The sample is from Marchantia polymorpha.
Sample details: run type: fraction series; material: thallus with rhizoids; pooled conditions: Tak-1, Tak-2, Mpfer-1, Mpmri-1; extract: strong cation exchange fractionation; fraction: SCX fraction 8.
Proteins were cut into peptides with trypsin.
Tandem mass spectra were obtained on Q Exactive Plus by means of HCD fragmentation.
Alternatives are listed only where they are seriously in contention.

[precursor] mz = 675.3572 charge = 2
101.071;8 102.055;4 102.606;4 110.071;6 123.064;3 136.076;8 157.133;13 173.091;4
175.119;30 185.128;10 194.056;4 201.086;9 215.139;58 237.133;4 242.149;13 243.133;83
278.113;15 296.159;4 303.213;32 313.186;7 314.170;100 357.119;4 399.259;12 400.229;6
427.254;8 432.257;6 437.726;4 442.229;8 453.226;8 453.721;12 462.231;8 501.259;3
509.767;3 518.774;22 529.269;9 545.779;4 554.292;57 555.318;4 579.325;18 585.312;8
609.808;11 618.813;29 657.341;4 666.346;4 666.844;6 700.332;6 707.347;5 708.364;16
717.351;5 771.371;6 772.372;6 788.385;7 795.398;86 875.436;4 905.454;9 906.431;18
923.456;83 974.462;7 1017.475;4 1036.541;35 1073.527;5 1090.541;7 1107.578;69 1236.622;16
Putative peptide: IEALQSEFEKR
Confidence: 99%
Other candidates: none found
Modifications: none
Error: +0.9 ppm
Explained intensity: 87%
Taxon: Marchantia polymorpha
Precursor neutral mass: 1348.700 Da
Order taken from the database: none
Fragment ions:
Q immonium 101.071
E immonium 102.055
AL-CO internal 157.133
EA-CO internal 173.091
y1 175.119
AL internal 185.128
EA internal 201.086
a2 215.139
LQ internal 242.149
b2 243.133
b3-H2O 296.159
y2 303.213
ALQ internal 313.186
b3 314.170
a4 399.259
b4 427.254
y3 432.257
EALQ internal 442.229
y7-H2O^2 453.226
y7-NH3^2 453.721
y7^2 462.231
y8-H2O^2 509.767
y8^2 518.774
y9-NH3^2 545.779
y9^2 554.292
b5 555.318
y4 579.325
y10-H2O^2 609.808
y10^2 618.813
p-H2O^2 666.346
p-NH3^2 666.844
y5 708.364
y6 795.398
y7-H2O 905.454
y7-NH3 906.431
y7 923.456
y8 1036.541
y9-NH3 1090.541
y9 1107.578
y10 1236.622
Likely interfering peptide: VHTEPAAVSLSSAADNAPQR (3+, m/z 674.34): b2 237.133, y3 400.229, y5 585.312, y6 700.332, y7 771.371